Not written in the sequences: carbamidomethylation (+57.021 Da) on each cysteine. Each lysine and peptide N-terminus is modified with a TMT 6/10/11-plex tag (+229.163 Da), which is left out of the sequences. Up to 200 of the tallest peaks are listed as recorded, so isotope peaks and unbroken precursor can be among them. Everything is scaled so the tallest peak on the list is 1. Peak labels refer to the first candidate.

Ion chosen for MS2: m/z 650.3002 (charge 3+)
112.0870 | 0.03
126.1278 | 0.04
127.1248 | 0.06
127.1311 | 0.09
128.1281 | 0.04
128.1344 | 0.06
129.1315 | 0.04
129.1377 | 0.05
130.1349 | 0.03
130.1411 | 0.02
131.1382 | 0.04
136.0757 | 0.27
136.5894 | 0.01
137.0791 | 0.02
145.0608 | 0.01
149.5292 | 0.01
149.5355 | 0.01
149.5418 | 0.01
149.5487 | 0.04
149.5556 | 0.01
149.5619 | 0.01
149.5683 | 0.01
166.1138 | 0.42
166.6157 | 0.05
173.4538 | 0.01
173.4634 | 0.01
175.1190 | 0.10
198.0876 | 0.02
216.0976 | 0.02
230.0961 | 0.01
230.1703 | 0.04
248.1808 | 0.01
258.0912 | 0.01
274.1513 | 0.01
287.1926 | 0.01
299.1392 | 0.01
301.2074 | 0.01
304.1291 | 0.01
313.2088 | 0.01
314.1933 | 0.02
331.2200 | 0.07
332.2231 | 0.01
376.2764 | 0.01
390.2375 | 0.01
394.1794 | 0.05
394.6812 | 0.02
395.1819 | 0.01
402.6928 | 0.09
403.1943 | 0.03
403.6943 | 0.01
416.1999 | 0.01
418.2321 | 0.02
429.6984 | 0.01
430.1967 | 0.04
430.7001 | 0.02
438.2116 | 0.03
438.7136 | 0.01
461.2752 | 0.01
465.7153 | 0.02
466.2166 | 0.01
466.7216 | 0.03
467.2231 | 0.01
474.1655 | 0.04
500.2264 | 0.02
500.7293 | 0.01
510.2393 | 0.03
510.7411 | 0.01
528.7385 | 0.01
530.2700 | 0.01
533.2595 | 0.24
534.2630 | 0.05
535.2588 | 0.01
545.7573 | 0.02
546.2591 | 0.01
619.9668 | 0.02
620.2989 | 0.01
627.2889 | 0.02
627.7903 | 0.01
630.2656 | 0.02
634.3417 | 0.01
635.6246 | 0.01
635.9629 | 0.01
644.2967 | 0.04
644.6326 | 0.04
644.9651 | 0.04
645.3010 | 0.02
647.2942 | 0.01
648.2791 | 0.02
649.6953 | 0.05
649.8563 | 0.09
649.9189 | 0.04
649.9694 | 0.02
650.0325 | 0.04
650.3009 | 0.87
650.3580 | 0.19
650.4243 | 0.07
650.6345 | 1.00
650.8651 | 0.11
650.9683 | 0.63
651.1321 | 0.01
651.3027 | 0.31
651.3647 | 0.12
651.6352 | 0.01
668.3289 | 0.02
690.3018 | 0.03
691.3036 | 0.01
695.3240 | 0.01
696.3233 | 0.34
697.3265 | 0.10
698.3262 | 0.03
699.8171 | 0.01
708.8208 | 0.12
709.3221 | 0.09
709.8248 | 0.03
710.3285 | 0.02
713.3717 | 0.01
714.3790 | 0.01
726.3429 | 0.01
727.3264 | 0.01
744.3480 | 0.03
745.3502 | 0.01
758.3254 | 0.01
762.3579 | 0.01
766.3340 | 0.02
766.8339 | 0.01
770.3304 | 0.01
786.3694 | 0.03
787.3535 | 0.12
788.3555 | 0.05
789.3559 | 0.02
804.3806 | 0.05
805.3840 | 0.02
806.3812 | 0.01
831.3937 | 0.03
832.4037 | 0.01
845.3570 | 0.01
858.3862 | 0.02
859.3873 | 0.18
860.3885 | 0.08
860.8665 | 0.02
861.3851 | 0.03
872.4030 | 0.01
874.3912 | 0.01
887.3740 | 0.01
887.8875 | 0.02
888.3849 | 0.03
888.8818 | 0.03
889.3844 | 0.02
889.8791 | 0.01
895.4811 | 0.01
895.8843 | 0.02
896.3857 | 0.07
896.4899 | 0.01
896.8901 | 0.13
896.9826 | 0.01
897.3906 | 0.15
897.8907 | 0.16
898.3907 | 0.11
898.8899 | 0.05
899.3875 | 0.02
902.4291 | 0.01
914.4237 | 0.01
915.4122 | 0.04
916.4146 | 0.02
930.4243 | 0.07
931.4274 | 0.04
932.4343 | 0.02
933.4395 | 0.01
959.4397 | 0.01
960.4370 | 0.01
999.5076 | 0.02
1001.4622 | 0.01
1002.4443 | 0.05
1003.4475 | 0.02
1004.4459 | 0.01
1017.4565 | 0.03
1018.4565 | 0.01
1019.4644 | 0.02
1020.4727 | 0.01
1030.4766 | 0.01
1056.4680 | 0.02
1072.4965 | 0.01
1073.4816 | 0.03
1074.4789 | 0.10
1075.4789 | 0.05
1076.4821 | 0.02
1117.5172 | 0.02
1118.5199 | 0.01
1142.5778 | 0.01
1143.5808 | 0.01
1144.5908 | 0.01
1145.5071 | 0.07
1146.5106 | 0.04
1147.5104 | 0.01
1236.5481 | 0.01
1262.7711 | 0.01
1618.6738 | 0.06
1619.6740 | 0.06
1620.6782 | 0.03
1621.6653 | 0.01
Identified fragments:
y1: 175.1190
y2: 331.2200
y2^2: 166.1138
y4^2: 274.1513
y6: 804.3806
y6^2: 402.6928
y7^2: 438.2116
y8^2: 466.7216
y9: 1019.4644
y9^2: 510.2393
y10^2: 545.7573
y11^2: 627.2889
y12^2: 708.8208
y13^2: 766.3340
b1: 287.1926
b2: 418.2321
b3: 533.2595
b4: 696.3233
b5: 859.3873
b6: 930.4243
b7: 1017.4565
b8: 1074.4789
b9: 1145.5071
b13: 1618.6738
b14^2: 887.8875
y2-H2O: 313.2088
y2-NH3: 314.1933
y4-NH3: 530.2700
y5-NH3: 690.3018
y6-H2O: 786.3694
y6-NH3: 787.3535
y6-NH3^2: 394.1794
y7-NH3: 858.3862
y7-NH3^2: 429.6984
y8-H2O: 914.4237
y8-NH3: 915.4122
y9-H2O: 1001.4622
y9-NH3: 1002.4443
y10-H2O: 1072.4965
y10-NH3: 1073.4816
y11-NH3: 1236.5481
y12-H2O^2: 699.8171
b8-H2O: 1056.4680
a2: 390.2375
a4: 668.3289
a5: 831.3937
a6: 902.4291
a9: 1117.5172
parent-H2O^3: 644.2967
parent^3: 650.3009
int. SG: 145.0608
int. ASG-H2O: 198.0876
int. ASG: 216.0976
int. PC-CO: 230.0961
int. PC: 258.0912
int. PCTD: 474.1655
int. PCTDR: 630.2656
imm R-NH3: 112.0870
imm Y: 136.0757
intact tag: 230.1703
tag reporter: 126.1278
tag reporter: 127.1248
tag reporter: 127.1311
tag reporter: 128.1281
tag reporter: 128.1344
tag reporter: 129.1315
tag reporter: 129.1377
tag reporter: 130.1349
tag reporter: 130.1411
tag reporter: 131.1382
imm Y isotope: 137.0791
y2^2 isotope: 166.6157
y2 isotope: 332.2231
y6-NH3^2 isotope: 394.6812
y6-NH3^2 2nd isotope: 395.1819
y6^2 isotope: 403.1943
y6^2 2nd isotope: 403.6943
y7^2 isotope: 438.7136
y8^2 isotope: 467.2231
y9^2 isotope: 510.7411
b3 isotope: 534.2630
y10^2 isotope: 546.2591
y11^2 isotope: 627.7903
parent-H2O^3 isotope: 644.6326
parent-H2O^3 2nd isotope: 644.9651
parent-H2O^3 3rd isotope: 645.3010
parent^3 isotope: 650.6345
parent^3 2nd isotope: 650.9683
parent^3 3rd isotope: 651.3027
y5-NH3 isotope: 691.3036
b4 isotope: 697.3265
b4 2nd isotope: 698.3262
y12^2 isotope: 709.3221
y12^2 2nd isotope: 709.8248
y12^2 3rd isotope: 710.3285
y13^2 isotope: 766.8339
y6-NH3 isotope: 788.3555
y6-NH3 2nd isotope: 789.3559
y6 isotope: 805.3840
y6 2nd isotope: 806.3812
a5 isotope: 832.4037
b5 isotope: 860.3885
b5 2nd isotope: 861.3851
b14^2 isotope: 888.3849
b14^2 2nd isotope: 888.8818
b14^2 3rd isotope: 889.3844
y8-NH3 isotope: 916.4146
b6 isotope: 931.4274
b6 2nd isotope: 932.4343
b6 3rd isotope: 933.4395
y9-NH3 isotope: 1003.4475
y9-NH3 2nd isotope: 1004.4459
b7 isotope: 1018.4565
y9 isotope: 1020.4727
b8 isotope: 1075.4789
b8 2nd isotope: 1076.4821
a9 isotope: 1118.5199
b9 isotope: 1146.5106
b9 2nd isotope: 1147.5104
b13 isotope: 1619.6740
b13 2nd isotope: 1620.6782
Ranking:
1) GMDYYASGAPCTDRR: 99%
Formula: C78[13C]4H126N23[15N]O27S2
Calculated monoisotopic mass: 1947.8770 Da
Explained intensity: 78%
Backbone bonds with an ion: 12 of 14
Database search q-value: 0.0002
Protein match: Sperm microtubule inner protein 6 (SPMIP6, Q8NCR6)
Residues: 210-224
Organism: Homo sapiens
Order not fixed by the main ion series: P10-C11, T12-D13

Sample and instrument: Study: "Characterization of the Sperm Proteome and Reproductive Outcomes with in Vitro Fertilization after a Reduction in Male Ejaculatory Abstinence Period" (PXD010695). Taxon: Homo sapiens. Conditions of this sample: material: sperm from semen; clinical group: normal. Proteins were cut into peptides with trypsin. Run on Orbitrap Fusion, fragmented with HCD.